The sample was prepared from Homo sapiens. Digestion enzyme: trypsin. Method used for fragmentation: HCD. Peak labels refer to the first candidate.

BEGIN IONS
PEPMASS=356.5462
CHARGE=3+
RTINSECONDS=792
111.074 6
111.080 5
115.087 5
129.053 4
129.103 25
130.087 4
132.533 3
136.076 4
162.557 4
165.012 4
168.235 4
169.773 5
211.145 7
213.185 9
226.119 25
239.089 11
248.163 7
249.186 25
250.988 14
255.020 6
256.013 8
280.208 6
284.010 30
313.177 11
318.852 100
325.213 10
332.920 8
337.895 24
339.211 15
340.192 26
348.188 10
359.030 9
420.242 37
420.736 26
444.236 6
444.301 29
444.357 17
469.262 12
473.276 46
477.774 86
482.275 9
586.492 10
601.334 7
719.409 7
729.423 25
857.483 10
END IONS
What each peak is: 248.163 = y2 | 473.276 = y4 | 601.334 = y5 | 729.423 = y6 | 857.483 = y7 | 477.774 = y8++ | 318.852 = y8+++ | 211.145 = b2 | 129.103 = y1-H2O | 130.087 = y1-NH3 | 420.242 = y7-H2O++ | 420.736 = y7-NH3++ | 469.262 = y8-NH3++ | 482.275 = int PQKQ
Putative peptide: LPQKQPQTK, probability 99%
Modified residues: none | Monoisotopic mass: 1066.6135 Da | Error: +3.1 ppm | Matched intensity: 53% | Taxon: Homo sapiens | Neutral mass: 1066.617 Da | Residues the ladder does not order: P6-Q7, T8-K9